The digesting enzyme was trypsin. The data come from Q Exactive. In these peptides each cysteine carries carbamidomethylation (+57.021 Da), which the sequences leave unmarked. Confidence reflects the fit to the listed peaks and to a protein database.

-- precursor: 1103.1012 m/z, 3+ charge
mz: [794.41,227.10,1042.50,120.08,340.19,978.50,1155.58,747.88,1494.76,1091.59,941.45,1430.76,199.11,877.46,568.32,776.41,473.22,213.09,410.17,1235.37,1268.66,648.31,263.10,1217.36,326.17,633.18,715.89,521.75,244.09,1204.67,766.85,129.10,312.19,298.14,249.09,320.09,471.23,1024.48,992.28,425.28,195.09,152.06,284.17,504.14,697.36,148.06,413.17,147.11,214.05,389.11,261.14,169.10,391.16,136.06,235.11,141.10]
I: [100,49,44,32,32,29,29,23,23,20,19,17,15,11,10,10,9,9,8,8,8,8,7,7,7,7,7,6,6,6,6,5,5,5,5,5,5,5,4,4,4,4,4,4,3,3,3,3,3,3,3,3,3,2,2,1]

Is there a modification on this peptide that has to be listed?
Yes, as follows: oxidation on M3, phosphorylation on S4 and oxidation on M21.

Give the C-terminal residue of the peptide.
K (lysine).

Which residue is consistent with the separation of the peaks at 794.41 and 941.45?
The separation is 147.04, consistent with methionine (M) with oxidation at residue mass 147.04.

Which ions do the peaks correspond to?
ion	m/z
y1	147.11
y2	284.17
y5	568.32
y6	697.36
y7	794.41
y8	941.45
y8^2+	471.23
y9	1042.50
y9^2+	521.75
y10	1155.58
y11	1268.66
y13	1494.76
y13^2+	747.88
b3	320.09
y1-H2O	129.10
y7-H2O	776.41
y8-CH4SO	877.46
y9-CH4SO	978.50
y9-H2O	1024.48
y10-CH4SO	1091.59
y11-CH4SO	1204.67
y13-CH4SO	1430.76
y13-CH4SO^2+	715.89
b4-H3PO4	389.11
b5-H3PO4	504.14
b6-H3PO4	633.18
b9-H3PO4	992.28
b11-H3PO4	1235.37
int AP-CO	141.10
int AP	169.10
int GH	195.09
int PE-CO	199.11
int PE	227.10
int FD-CO	235.11
int EN	244.09
int TM[Oxidation]	249.09
int FD	263.10
int APE	298.14
int PEI	340.19
int NEF	391.16
int FFD	410.17
int DAPE	413.17
int PENLGH	648.31
Imm-F	120.08

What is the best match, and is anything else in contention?
GDM[Oxidation]S[Phospho]DEDDENEFFDAPEIITM[Oxidation]PENLGHK
Confidence in the match: 99%

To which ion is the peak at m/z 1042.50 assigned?
m/z 1042.50 is labelled y9, which refers to the last 9 residues (TMPENLGHK), charge 1+.